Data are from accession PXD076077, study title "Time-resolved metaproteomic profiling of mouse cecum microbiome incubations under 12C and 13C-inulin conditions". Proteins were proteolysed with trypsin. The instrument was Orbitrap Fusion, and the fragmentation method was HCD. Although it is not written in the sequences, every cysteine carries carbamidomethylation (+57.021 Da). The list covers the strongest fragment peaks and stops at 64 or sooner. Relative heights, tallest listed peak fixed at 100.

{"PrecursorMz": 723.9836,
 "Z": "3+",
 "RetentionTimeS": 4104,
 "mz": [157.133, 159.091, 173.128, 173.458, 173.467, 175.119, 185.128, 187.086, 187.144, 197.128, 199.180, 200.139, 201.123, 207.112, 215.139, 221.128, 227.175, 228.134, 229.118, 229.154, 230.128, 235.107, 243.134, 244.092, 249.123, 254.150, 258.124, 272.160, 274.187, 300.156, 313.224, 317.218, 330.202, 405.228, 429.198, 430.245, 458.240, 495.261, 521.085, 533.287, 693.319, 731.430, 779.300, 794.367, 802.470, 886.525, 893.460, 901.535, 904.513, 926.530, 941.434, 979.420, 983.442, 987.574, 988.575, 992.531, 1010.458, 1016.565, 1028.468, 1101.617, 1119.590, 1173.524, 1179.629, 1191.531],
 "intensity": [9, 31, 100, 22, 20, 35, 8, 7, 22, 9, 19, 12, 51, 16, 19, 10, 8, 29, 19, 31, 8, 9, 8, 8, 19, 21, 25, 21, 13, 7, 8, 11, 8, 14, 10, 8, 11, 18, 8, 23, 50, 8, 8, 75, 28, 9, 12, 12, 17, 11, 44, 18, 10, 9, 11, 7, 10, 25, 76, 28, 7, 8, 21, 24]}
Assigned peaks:
175.119  y1 +R
274.187  y2 +V
405.228  y3 +M
533.287  y4 +Q
693.319  y5 +C
794.367  y6 +T
941.434  y7 +F
1028.468  y8 +S
1191.531  y9 +Y
201.123  b2 +TV
272.160  b3 +A
458.240  b4 +W
979.420  b8
1010.458  y8-18
1173.524  y9-18
254.150  b3-18
173.128  a2
430.245  a4
207.112  int SF-28
221.128  int FT-28
230.128  int AW-28
235.107  int SF
244.092  int NE
249.123  int FT
258.124  int AW
159.091  imm W
Sequences that fit:
1) TVAWYDNEYSFTCQMVR	confident, 99%
Elemental formula: C96H136N24O30S2 | Precursor error: -0.3 ppm | Matched intensity: 58% | Backbone bonds with an ion: 12 of 16 | Observed mass: 2168.929 Da | Residues whose order the peaks leave open: T1-V2, Y5-E8